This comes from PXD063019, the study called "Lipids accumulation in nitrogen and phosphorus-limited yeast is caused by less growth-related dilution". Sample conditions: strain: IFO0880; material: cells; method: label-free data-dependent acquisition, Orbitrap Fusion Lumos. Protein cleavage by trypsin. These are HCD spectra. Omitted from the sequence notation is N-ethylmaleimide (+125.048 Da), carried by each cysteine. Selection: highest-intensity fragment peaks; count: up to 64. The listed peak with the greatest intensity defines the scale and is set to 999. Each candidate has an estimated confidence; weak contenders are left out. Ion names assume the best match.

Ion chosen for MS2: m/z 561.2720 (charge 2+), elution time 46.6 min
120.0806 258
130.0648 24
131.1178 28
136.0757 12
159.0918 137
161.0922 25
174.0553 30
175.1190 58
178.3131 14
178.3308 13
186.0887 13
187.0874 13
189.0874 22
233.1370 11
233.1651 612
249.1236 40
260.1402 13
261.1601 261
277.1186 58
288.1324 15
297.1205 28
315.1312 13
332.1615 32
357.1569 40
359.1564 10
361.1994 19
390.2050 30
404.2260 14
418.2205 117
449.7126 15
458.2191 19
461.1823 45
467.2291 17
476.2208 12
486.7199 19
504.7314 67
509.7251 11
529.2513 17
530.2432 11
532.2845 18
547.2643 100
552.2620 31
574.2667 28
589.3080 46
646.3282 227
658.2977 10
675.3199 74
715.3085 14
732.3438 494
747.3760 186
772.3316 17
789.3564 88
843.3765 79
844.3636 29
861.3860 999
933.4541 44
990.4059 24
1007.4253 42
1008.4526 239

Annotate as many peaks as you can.
y1 175.1190, y2 361.1994, y3 418.2205, y4 547.2643, y5 675.3199, y6 732.3438, y7 861.3860, y8 1008.4526, y8^2 504.7314, b2 261.1601, b3 390.2050, y4-H2O 529.2513, y5-NH3 658.2977, y7-H2O 843.3765, y7-NH3 844.3636, a2 233.1651, int GQ 186.0887, int FE-CO 249.1236, int FE 277.1186, int EGQ-H2O 297.1205, int EGQ 315.1312, F immonium 120.0806, W immonium 159.0918

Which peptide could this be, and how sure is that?
LFEGQEGWR, 99%

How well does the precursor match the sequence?
By calculation the m/z is 561.2724, which means an error of -0.6 ppm.

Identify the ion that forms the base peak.
The ion y7 gives the peak at m/z 861.3860; it corresponds to the last 7 residues (EGQEGWR), charge 1+.

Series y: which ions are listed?
y1, y2, y3, y4, y5, y6, y7 and y8.